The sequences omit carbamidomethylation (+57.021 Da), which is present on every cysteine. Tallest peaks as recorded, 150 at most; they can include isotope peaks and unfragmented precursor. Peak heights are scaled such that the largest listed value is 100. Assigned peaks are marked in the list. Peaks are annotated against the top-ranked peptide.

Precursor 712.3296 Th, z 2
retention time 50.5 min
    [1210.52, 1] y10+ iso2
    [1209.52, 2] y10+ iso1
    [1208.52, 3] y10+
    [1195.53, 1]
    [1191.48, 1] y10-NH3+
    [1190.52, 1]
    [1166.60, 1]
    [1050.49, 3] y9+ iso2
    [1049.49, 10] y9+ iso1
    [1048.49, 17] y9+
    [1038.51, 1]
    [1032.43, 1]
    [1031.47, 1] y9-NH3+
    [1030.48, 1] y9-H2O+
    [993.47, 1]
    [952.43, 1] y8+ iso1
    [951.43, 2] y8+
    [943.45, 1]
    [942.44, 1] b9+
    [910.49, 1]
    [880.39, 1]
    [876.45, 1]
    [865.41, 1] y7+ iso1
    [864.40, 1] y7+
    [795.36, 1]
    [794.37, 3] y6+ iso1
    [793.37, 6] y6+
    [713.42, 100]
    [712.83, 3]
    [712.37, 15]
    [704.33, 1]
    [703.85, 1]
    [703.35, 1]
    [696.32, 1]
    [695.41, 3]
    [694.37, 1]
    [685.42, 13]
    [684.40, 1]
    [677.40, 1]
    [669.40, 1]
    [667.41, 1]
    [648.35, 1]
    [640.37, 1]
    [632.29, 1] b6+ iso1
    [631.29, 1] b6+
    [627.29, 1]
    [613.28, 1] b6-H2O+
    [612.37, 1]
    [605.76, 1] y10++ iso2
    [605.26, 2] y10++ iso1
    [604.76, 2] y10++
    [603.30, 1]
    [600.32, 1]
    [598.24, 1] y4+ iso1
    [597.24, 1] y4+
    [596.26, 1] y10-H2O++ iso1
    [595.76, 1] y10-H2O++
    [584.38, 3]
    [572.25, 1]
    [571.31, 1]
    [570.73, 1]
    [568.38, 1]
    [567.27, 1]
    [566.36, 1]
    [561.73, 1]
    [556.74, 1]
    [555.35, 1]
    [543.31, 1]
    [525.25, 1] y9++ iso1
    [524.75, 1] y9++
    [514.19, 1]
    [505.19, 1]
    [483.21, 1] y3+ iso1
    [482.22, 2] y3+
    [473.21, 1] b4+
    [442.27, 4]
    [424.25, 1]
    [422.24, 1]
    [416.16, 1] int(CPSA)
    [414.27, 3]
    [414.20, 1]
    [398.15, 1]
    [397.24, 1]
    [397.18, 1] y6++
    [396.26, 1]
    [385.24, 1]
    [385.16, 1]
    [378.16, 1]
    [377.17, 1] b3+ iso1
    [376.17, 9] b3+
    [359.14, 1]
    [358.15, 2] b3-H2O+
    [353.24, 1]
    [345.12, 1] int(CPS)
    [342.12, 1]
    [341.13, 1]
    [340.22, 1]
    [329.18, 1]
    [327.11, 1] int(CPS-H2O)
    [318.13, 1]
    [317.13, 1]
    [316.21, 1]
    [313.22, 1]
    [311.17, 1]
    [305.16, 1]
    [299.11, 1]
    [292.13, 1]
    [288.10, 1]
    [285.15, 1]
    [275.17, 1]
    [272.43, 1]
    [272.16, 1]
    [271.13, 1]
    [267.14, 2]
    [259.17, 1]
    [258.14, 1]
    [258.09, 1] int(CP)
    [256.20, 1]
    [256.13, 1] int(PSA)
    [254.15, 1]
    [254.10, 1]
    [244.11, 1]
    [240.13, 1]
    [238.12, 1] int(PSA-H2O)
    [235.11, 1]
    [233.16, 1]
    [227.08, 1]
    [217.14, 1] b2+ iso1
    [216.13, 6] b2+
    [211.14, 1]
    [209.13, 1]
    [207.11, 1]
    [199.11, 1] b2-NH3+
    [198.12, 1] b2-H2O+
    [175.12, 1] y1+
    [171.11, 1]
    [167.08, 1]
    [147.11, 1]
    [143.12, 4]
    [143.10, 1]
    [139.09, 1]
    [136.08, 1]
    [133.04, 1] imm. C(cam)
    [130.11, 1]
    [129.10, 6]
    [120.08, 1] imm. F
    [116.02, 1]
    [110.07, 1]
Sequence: SKCPSAPVDFCR 99%
Mods: only the fixed ones
Chemical formula: C59H94N18O19S2
Theoretical neutral mass: 1422.6384 Da
Precursor mass error: +4.4 ppm
Intensity explained: 32%
Bonds covered: 8 of 11
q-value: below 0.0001
Neutral mass: 1422.645 Da
Order not shown by the fragments: S1-K2, P7-V8, F10-C11

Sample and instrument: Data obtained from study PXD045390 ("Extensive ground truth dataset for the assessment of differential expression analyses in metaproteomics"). Enzyme: trypsin. How were the spectra acquired? On Orbitrap Exploris 480, using HCD.